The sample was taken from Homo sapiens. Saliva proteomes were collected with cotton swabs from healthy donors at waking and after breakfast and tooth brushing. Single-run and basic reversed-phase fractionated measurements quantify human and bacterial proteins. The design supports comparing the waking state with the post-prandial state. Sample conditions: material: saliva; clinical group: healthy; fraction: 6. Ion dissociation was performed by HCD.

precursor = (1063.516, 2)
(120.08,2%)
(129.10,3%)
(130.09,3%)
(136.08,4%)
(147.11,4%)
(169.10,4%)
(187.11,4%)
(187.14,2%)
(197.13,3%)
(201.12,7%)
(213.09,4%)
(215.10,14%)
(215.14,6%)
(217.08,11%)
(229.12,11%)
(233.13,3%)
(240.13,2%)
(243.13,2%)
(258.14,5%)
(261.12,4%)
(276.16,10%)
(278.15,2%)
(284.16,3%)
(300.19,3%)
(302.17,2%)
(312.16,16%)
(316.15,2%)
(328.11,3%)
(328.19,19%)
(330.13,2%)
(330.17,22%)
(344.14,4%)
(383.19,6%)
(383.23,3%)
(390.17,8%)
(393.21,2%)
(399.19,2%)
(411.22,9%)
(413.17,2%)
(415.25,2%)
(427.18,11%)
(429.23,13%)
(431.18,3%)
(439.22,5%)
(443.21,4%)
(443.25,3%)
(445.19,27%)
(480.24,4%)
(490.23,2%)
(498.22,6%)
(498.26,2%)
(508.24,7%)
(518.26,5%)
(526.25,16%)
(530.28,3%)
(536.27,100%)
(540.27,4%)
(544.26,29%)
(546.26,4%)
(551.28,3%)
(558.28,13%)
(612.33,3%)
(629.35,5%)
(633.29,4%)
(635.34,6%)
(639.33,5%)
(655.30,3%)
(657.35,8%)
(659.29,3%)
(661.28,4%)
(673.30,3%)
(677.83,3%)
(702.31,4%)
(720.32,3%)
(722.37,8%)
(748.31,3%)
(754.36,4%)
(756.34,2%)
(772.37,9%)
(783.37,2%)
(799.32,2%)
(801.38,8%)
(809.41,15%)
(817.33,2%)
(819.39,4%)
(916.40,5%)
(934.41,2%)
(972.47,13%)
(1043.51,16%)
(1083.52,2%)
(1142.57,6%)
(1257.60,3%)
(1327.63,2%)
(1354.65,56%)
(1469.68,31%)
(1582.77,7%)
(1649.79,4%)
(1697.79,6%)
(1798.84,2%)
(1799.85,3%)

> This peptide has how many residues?
Number of residues: 19.

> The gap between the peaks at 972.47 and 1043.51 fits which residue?
The gap comes to 71.04. The residue that fits is alanine (A), residue mass 71.04.

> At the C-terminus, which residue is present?
K (lysine).

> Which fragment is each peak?
147.11 → y1
276.16 → y2
439.22 → y3
536.27 → y4
635.34 → y5
722.37 → y6
809.41 → y7
972.47 → y8
1043.51 → y9
1142.57 → y10
1257.60 → y11
1354.65 → y12
677.83 → y12++
1469.68 → y13
1582.77 → y14
1697.79 → y15
1798.84 → y16
215.10 → b2
328.19 → b3
429.23 → b4
544.26 → b5
657.35 → b6
772.37 → b7
1083.52 → b10
129.10 → y1-H2O
130.09 → y1-NH3
258.14 → y2-H2O
518.26 → y4-H2O
783.37 → y14-NH3++
411.22 → b4-H2O
526.25 → b5-H2O
639.33 → b6-H2O
754.36 → b7-H2O
187.11 → a2
300.19 → a3
629.35 → a6
187.14 → int LT-CO
197.13 → int VP
201.12 → int DL-CO
213.09 → int DP
215.14 → int LT
217.08 → int TD
229.12 → int DL
233.13 → int PY-CO
261.12 → int PY
284.16 → int SVP
312.16 → int PDV
328.11 → int DPD
330.17 → int DLT
344.14 → int DID
383.19 → int PDVA
390.17 → int PYE
427.18 → int DPDV
443.25 → int LTDI
445.19 → int DLTD
546.26 → int PDVAY
633.29 → int PDVAYS
136.08 → immonium Y
1799.85 → y16 isotope

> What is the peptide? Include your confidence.
VDLTDIDPDVAYSSVPYEK
Conf.: 99%

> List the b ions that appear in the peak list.
b2, b3, b4, b5, b6, b7 and b10.

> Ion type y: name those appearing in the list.
y1, y2, y3, y4, y5, y6, y7, y8, y9, y10, y11, y12, y13, y14, y15 and y16.